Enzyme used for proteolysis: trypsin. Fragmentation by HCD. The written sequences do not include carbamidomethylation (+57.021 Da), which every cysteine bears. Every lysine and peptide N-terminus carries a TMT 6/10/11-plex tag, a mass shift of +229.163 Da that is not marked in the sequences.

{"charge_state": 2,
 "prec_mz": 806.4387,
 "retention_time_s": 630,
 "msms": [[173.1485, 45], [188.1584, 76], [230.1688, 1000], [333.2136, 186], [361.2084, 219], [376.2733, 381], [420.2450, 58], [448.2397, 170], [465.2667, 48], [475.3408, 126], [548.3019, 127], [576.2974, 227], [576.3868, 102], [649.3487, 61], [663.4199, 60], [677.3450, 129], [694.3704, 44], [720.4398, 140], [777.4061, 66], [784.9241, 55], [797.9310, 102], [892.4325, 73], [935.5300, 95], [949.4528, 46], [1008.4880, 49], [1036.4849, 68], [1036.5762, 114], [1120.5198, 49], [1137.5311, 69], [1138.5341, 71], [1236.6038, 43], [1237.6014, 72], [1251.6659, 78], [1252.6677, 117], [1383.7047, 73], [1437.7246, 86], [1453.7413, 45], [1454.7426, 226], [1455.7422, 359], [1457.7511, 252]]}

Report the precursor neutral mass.
Result 1610.863 Da; calc: (m/z − 1.00728) × 2.

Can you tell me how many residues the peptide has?
The peptide has 11 residues.

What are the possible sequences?
MSQTQSGSTVK 0.99

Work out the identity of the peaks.
230.1688 = tag ion | 376.2733 = y(1)+ | 576.2974 = b(3)+ | 361.2084 = b(1)+ | 333.2136 = a(1)+ | 448.2397 = b(2)+ | 720.4398 = y(5)+ | 677.3450 = b(4)+ | 548.3019 = a(3)+ | 475.3408 = y(2)+ | 1252.6677 = y(10)+ M+1 | 1036.5762 = y(8)+ | 576.3868 = y(3)+ | 797.9310 = prec-NH3++ | 935.5300 = y(7)+ | 1251.6659 = y(10)+ | 892.4325 = b(6)+ | 1138.5341 = b(9)+ M+1 | 1137.5311 = b(9)+ | 1036.4849 = b(8)+ | 649.3487 = a(4)+ | 663.4199 = y(4)+ | 420.2450 = a(2)+ | 1008.4880 = a(8)+ | 949.4528 = b(7)+ | 1236.6038 = b(10)+